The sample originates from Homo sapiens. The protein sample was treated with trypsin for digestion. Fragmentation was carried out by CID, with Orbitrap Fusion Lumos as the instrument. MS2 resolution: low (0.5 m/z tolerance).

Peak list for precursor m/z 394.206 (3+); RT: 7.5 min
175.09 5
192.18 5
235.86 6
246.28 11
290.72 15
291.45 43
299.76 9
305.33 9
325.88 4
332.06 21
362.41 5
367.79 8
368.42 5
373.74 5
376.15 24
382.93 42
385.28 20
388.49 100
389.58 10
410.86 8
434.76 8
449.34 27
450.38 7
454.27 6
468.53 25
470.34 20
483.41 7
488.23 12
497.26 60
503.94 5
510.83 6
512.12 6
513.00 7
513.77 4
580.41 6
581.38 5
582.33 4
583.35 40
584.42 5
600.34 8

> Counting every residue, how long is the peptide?
The peptide has 7 residues.

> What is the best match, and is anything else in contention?
[+304.2071]-YDQSHAR, confident, 99%

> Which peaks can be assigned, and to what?
y2 (246.28); y3^2 (192.18); y4 (470.34); y4^2 (235.86); y5^2 (299.76); b2 (583.35); b5^2 (468.53); b6^2 (503.94); y5-H2O (580.41); y5-H2O^2 (290.72); p-H2O^3 (388.49); b2 iso1 (584.42)

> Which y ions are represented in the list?
y2, y3, y4 and y5.